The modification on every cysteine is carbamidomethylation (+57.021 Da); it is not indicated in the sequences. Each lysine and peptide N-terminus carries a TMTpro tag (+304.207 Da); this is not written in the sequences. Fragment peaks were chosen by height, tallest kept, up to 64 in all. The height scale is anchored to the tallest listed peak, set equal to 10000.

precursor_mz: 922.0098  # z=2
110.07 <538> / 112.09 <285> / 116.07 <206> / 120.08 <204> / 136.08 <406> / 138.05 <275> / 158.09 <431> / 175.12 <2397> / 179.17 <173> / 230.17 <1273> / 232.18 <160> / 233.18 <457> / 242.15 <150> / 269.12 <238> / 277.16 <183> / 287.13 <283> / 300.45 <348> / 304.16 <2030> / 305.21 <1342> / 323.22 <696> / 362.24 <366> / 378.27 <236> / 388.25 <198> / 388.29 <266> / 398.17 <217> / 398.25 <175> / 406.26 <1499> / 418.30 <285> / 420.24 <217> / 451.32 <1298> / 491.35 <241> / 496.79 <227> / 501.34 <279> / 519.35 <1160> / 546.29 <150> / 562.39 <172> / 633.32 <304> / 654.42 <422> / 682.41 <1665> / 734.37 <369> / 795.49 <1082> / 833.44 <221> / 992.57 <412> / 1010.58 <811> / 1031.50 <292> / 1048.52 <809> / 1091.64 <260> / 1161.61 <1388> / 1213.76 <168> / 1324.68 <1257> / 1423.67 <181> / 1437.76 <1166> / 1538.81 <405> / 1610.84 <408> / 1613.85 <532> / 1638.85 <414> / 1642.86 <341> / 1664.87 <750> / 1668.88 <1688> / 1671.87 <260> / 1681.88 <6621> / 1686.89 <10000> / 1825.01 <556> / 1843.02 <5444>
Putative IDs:
#1 TLYLQSVTSIEER (confidence 0.99)
Modified residues: only the fixed ones; Error: -0.5 ppm; Share of listed intensity explained: 47%; Backbone bonds with an ion: 10 of 12; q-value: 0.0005; Residues whose order the peaks leave open: Q5-S6, I10-E11
Fragment assignments: 112.09 = imm. R-NH3; 136.08 = imm. Y; 158.09 = y(1)-NH3; 175.12 = y(1); 287.13 = y(2)-NH3; 304.16 = y(2); 305.21 = intact tag; 378.27 = a(1); 406.26 = b(1); 491.35 = a(2); 501.34 = b(2)-H2O; 519.35 = b(2); 546.29 = y(4); 633.32 = y(5); 654.42 = a(3); 682.41 = b(3); 734.37 = y(6); 795.49 = b(4); 833.44 = y(7); 992.57 = b(6)-H2O; 1010.58 = b(6); 1031.50 = y(9)-NH3; 1048.52 = y(9); 1091.64 = b(7)-H2O; 1161.61 = y(10); 1324.68 = y(11); 1437.76 = y(12); 1843.02 = precursor

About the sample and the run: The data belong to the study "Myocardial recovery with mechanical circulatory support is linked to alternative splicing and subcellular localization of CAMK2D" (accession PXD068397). Sample species: Homo sapiens. The digest was prepared with trypsin. Mass spectrometer used: Q Exactive HF-X. Peaks come from MaxQuant's processed lists, in which most multiply charged fragments are given as 1+.